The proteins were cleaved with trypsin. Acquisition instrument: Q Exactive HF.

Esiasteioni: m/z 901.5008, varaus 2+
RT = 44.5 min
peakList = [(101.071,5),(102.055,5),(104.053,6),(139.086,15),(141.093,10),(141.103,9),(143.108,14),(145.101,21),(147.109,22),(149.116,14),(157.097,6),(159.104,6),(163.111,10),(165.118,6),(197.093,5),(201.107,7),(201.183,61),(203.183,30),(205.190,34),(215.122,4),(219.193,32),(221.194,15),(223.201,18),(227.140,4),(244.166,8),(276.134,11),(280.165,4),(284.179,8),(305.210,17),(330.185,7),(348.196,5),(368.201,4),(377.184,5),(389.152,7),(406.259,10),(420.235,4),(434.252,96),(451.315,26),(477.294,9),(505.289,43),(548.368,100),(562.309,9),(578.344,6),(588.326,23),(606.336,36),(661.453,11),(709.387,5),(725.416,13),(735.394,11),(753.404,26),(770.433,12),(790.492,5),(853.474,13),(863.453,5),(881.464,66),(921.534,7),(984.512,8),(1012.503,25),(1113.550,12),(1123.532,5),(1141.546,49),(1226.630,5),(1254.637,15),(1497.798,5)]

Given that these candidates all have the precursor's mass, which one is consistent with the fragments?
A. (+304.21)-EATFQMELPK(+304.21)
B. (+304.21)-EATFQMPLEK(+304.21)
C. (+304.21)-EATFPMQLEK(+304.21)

Select A ((+304.21)-EATFQMELPK(+304.21)).

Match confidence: 99%
Assigned peaks: 101.07: Imm-Q, 102.06: Imm-E, 104.05: Imm-M, 276.13: internal FQ, 305.21: cleaved tag, 406.26: a1, 434.25: b1, 451.32: y1, 477.29: a2, 505.29: b2, 548.37: y2, 578.34: a3, 588.33: b3-H2O, 606.34: b3, 661.45: y3, 735.39: b4-H2O, 753.40: b4, 790.49: y4, 863.45: b5-H2O, 881.46: b5, 921.53: y5, 984.51: a6, 1012.50: b6, 1113.55: a7, 1123.53: b7-H2O, 1141.55: b7, 1226.63: a8, 1254.64: b8